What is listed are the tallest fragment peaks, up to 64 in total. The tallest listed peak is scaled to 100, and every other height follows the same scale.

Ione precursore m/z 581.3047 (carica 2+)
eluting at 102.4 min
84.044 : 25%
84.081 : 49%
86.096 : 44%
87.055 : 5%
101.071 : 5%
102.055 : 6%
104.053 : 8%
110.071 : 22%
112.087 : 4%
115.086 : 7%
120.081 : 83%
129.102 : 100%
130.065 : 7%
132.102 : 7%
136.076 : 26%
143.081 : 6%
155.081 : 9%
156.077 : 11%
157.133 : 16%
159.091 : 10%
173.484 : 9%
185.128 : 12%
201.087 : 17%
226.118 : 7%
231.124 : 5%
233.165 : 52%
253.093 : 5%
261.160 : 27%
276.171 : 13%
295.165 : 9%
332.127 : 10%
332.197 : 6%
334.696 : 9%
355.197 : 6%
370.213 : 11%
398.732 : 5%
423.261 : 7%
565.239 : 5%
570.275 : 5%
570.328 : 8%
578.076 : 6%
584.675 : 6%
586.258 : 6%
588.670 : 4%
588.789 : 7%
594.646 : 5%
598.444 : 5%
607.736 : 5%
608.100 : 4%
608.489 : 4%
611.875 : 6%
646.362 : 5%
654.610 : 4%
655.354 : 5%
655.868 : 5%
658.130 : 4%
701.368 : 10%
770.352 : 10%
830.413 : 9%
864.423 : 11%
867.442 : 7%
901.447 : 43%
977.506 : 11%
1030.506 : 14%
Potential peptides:
  FLAEMFKYL: 99%
PTMs: none
Monoisotopic mass: 1160.5940 Da
Precursor mass error: +0.7 ppm
Bonds covered: 7 of 8
Species: Homo sapiens
Order not fixed by the main ion series: F1-L2
Peak assignments: {"imm(E-H2O)": 84.044, "imm(K-NH3)": 84.081, "imm(L/I)": 86.096, "imm(E)": 102.055, "imm(M)": 104.053, "imm(F)": 120.081, "y1": 132.102, "imm(Y)": 136.076, "int. LA-CO": 157.133, "int. LA": 185.128, "int. AE": 201.087, "a2": 233.165, "b2": 261.160, "int. FK": 276.171, "y2": 295.165, "int. AEM": 332.127, "b3": 332.197, "y3": 423.261, "int. MFKY": 570.275, "y4": 570.328, "y5": 701.368, "y6": 830.413, "b7": 867.442, "y7": 901.447, "b8": 1030.506}

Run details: This one is from Homo sapiens. Recorded for this sample: run type: fraction series; strain: SK-N-MC expressing HLA-A*02:01; material: cells; health: Ewing sarcoma; treatment: interferon gamma; dose: 100 IU/mL; time: 24 h; extract: HLA class I peptides (bb7.2 immunoprecipitation); fraction: 9. There was no protease digestion in this experiment. Setup: Orbitrap Fusion, HCD.